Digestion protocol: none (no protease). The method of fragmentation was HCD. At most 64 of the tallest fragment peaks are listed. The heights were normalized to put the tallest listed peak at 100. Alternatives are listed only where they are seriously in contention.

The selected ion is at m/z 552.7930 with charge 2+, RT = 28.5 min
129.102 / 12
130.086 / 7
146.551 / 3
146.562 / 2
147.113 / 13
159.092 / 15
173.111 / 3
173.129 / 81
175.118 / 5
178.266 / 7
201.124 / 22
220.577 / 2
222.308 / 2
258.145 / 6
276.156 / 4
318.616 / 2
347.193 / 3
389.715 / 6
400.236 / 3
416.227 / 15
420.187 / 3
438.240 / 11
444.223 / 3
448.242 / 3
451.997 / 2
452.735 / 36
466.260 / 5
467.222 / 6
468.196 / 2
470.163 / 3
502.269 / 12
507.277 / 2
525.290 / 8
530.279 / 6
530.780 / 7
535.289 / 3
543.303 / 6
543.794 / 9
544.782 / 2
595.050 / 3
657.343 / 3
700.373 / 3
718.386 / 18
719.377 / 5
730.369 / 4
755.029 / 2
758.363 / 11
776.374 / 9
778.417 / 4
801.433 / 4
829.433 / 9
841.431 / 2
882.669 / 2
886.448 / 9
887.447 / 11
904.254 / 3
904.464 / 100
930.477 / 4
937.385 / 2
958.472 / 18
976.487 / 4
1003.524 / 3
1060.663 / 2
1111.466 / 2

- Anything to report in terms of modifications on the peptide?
  Modifications to report: none.

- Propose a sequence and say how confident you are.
  TVWNRTAEK
ID confidence: very strong

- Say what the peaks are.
  904.464 y7, 173.129 a2, 452.735 y7^2, 201.124 b2, 958.472 b8, 718.386 y6, 159.092 W immonium, 147.113 y1, 129.102 y1-H2O, 502.269 y8^2, 543.794 precursor-H2O^2, 886.448 y7-H2O, 829.433 b7, 130.086 y1-NH3, 258.145 y2-H2O, 930.477 a8, 276.156 y2, 801.433 a7, 448.242 y4, 657.343 b5, 444.223 y7-NH3^2, 700.373 y6-H2O, 347.193 y3

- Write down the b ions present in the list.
  b2, b5, b7 and b8.

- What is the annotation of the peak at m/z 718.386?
  m/z 718.386, ion y6, the last 6 residues (NRTAEK), charge 1+.

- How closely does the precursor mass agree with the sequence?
  Theoretical m/z 552.7935; mass error -0.8 ppm.